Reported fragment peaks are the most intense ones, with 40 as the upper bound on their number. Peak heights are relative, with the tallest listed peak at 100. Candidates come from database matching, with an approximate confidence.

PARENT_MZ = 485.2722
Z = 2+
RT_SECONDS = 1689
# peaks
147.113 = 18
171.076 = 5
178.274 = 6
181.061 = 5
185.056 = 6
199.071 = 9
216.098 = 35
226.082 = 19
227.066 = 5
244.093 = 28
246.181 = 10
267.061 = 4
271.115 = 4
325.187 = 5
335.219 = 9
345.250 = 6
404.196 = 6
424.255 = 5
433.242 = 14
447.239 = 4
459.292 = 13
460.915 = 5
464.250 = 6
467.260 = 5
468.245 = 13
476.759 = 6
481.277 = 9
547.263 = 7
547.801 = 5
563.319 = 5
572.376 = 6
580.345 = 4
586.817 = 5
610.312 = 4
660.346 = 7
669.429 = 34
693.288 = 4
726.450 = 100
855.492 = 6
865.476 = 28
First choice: NEGPLNVVK
ID confidence: 99%
Close rivals: none close
Chemical formula: C42H72N12O14
Calculated mass: 968.5291 Da
Mass error: +0.8 ppm
Bond coverage: 8 of 8
Precursor neutral mass: 968.530 Da
Residues the ladder does not order: none
Fragment ions:
147.113 → y1
216.098 → a2
226.082 → b2-18
227.066 → b2-17
244.093 → b2
246.181 → y2
325.187 → PLN internal
335.219 → y6^2
345.250 → y3
424.255 → PLNV internal
459.292 → y4
476.759 → prec-17^2
572.376 → y5
669.429 → y6
726.450 → y7
855.492 → y8

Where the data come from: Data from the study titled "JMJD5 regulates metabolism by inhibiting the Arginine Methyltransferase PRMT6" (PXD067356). The study's record names Homo sapiens and Mus musculus. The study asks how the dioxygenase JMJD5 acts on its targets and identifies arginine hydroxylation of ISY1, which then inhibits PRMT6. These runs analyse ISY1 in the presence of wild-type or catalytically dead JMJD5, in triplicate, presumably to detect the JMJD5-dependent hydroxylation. Recorded for this sample: genotype: JMJD5 wild type. Digestion protease: trypsin. Fragmentation: HCD; instrument: Orbitrap Fusion Lumos.